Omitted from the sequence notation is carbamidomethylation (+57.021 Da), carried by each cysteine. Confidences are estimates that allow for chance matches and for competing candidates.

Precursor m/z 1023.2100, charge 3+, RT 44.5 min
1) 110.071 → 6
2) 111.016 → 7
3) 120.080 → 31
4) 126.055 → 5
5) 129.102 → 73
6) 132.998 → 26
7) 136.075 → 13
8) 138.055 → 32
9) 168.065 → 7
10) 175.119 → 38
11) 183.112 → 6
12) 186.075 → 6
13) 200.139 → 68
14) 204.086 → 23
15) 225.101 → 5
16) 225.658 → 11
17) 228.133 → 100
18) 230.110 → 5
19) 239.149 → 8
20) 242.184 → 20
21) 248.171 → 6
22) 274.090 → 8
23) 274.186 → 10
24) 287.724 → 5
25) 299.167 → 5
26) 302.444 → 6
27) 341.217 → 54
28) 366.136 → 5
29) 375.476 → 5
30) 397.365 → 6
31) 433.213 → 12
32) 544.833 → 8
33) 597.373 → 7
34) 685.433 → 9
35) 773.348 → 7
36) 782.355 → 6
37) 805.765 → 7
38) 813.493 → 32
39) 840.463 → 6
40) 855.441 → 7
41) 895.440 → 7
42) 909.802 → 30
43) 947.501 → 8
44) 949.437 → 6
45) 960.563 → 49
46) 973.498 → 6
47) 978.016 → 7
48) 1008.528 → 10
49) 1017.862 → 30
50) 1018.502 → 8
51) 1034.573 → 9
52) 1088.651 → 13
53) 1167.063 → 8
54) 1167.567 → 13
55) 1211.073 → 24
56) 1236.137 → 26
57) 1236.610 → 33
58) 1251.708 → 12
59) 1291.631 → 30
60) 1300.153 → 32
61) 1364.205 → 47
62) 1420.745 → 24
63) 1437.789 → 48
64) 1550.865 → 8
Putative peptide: NLIKQNCELFEQLGEYKFQNALLVR (99%)
Modifications: only the fixed ones; Elemental formula: C138H219N37O40S; Calculated mass: 3066.5961 Da; Mass error: +3.9 ppm; Explained intensity: 62%; Bond coverage: 15 of 24; Stretches of unproven order: N1-L2, N6-E8, F10-Q12, G14-E15, N20-L23
Fragment matches: 175.12 y1, 274.19 y2, 685.43 y6, 813.49 y7, 960.56 y8, 1088.65 y9, 544.83 y9(2+), 1251.71 y10, 1437.79 y12, 1550.87 y13, 978.02 y16(2+), 1034.57 y17(2+), 1236.14 y20(2+), 1300.15 y21(2+), 1364.21 y22(2+), 909.80 y22(3+), 1420.75 y23(2+), 947.50 y23(3+), 228.13 b2, 341.22 b3, 597.37 b5, 1291.63 y21-NH3(2+), 200.14 a2, 242.18 int IK, 120.08 immonium F, 136.08 immonium Y

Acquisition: The specimen is from Homo sapiens. Conditions of this sample: material: urine; clinical group: healthy; extract: protein fraction (ultrafiltration retentate, digested); fraction: fraction 7-9; method: LC-MS/MS, Q Exactive. Ions fragmented via HCD.